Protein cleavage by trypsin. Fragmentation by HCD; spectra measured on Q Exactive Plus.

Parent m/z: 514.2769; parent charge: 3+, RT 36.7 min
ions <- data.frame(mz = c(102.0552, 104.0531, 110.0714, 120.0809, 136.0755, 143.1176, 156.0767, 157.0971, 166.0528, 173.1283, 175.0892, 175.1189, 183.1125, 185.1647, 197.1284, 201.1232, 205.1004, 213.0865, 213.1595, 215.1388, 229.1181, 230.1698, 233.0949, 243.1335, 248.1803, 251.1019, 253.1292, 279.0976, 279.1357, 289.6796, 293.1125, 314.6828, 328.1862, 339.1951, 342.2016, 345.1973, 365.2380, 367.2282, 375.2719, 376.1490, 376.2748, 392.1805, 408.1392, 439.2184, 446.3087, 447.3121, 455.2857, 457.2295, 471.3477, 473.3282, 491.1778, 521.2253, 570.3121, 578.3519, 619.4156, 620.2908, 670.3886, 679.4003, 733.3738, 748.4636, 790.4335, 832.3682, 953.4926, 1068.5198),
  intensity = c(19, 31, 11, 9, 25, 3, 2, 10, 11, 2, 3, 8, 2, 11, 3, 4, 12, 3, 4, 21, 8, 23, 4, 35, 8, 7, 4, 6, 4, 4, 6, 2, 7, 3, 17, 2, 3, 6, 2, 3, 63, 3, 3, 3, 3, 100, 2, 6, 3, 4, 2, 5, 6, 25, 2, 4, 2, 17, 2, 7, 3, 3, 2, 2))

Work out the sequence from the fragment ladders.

Precursor neutral mass is 1539.809 Da (m/z 514.2769, charge state 3+).

y ions: C-terminus first, starting mass water plus a proton (19.018):
y1 376.2748: +357.2570 = K(+229.16)
y2 447.3121: +71.0373 = A
y3 578.3519: +131.0398 = M
y4 679.4003: +101.0484 = T
MH+ - last y ion: 861.42 = residues left unassigned

With a proton (1.007) as the starting point, the b ladder from the N-terminus reads:
b2 243.1335: +242.1262 = possibly E + L/I
b3 342.2016: +99.0681 = V
b4 455.2857: +113.0841 = L/I
b5 570.3121: +115.0264 = D
b6 733.3738: +163.0617 = Y

Across the two ladders, b 733.3738 to the complement of y 679.4003: 129.05 = E

That gives [242.1262]VLDYETMAK[TMT6plex]; these steps do not settle the rest. Leu and Ile weigh the same, so both are written L.

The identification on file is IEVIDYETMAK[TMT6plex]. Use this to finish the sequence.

The gap of 242.1262 is IE, calculated 242.127.
Calculated mass 1539.806 Da; observed 1539.809 Da.

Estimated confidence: secure, 99%
Peak labels: Imm-E 102.0552, Imm-M 104.0531, Imm-Y 136.0755, int VI-CO 185.1647, int EV-CO 201.1232, int TM-CO 205.1004, int VI 213.1595, a2+ 215.1388, int EV 229.1181, cleaved tag 230.1698, int TM 233.0949, b2+ 243.1335, int DY-CO 251.1019, int DY 279.0976, y3++ 289.6796, int YE 293.1125, int VID 328.1862, b3+ 342.2016, y1+ 376.2748, int IDY 392.1805, int DYE 408.1392, y2+ 447.3121, b4+ 455.2857, int EVID 457.2295, int IDYE 521.2253, b5+ 570.3121, y3+ 578.3519, y4+ 679.4003, b6+ 733.3738, y5-H2O+ 790.4335, y6-H2O+ 953.4926, y7-H2O+ 1068.5198